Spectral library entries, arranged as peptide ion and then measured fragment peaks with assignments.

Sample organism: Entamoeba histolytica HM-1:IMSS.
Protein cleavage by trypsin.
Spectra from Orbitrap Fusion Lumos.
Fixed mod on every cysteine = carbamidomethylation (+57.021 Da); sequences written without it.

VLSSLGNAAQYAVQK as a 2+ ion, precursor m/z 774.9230
157.0607|3% <SS-18 internal>
173.1283|9% <LS-28 internal>
175.0711|5% <SS internal>
175.1190|4%
183.1131|3% <LS-18 internal>
185.1648|91% <a2>
201.1234|15% <LS internal>
213.1599|64% <b2>
228.1341|6% <VQ internal>
240.1345|5%
244.2132|14%
252.1349|5%
253.2274|4%
257.1610|12% <y2-18>
258.1449|21% <y2-17>
270.1449|27% <LSS-18 internal>
275.1714|21% <y2>
281.2224|6%
282.1810|12% <b3-18>
285.1560|3% <LGN internal>
288.1551|8% <LSS internal>
292.1292|3% <QY internal>
299.1712|3% <AVQ internal>
300.1920|11% <b3>
351.2026|13%
359.2298|3% <a4>
363.1670|5% <AQY internal>
369.2133|22% <b4-18>
373.2440|3%
374.2399|20% <y3>
383.2293|7%
387.2238|9% <b4>
401.2401|3% <LSSL internal>
434.2034|5% <AAQY internal>
442.1967|5%
445.2774|27% <y4>
454.3024|5%
462.2343|4% <QYAV internal>
472.3124|8%
482.2988|4% <b5-18>
505.2375|4%
513.2288|4%
530.2563|5%
533.2725|4%
608.3405|31% <y5>
659.2726|5%
676.3037|8%
719.3736|8% <y6-17>
736.3990|20% <y6>
742.4081|4% <b8>
758.3469|7%
807.4355|42% <y7>
878.4720|27% <y8>
903.4481|4%
975.4896|4% <y9-17>
992.5150|24% <y9>
1032.5104|14% <y10-17>
1049.5361|100% <y10>
1103.5435|4%
1162.6208|20% <y11>
1190.5726|5%
1249.6549|18% <y12>
1319.6680|6% <y13-17>
1336.6851|42% <y13>
Estimated confidence: secure, 99%